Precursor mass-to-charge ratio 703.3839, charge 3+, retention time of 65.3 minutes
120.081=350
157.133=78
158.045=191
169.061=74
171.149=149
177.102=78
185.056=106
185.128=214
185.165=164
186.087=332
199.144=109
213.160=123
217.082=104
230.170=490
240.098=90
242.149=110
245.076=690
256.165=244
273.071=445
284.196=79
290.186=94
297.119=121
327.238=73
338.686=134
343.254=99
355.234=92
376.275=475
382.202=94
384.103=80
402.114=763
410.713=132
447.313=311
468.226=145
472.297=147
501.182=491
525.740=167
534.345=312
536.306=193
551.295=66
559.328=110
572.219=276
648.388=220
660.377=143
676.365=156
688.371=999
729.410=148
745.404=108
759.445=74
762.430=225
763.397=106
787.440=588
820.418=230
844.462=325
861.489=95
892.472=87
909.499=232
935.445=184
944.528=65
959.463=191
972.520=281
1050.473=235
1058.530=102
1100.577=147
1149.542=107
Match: (tmt)-IESEVGQQVFNNSAK(tmt) (prob. 99%)
Modifications: a TMT 6/10/11-plex tag on the N-terminus and a TMT 6/10/11-plex tag on K15
Chemical formula: C86[13C]8H152N22[15N]2O30
Monoisotopic mass: 2107.1315 Da
Protein: Karst, isoform E (kst, A8JNJ6)
Position in protein: 1233-1247
Measured neutral mass: 2107.130 Da
Peak labels: 120.081 -> immonium F, 230.170 -> whole tag, 343.254 -> b1, 376.275 -> y1, 447.313 -> y2, 472.297 -> b2, 534.345 -> y3, 559.328 -> b3, 648.388 -> y4, 660.377 -> a4, 688.371 -> b4, 745.404 -> y5-NH3, 759.445 -> a5, 762.430 -> y5, 787.440 -> b5, 844.462 -> b6, 892.472 -> y6-NH3, 909.499 -> y6, 944.528 -> a7, 972.520 -> b7, 1100.577 -> b8

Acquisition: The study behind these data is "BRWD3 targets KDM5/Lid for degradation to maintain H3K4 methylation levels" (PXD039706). Sampled organism(s): Drosophila melanogaster. Experimental condition: material: embryos; time: 18-24 h after egg laying; extract: anti-HA immunoprecipitation; mixed conditions: BRWD3-HA IP and Oregon-R control IP, 3 replicates each. Proteolysis was carried out with trypsin. Setup: Orbitrap Fusion, HCD.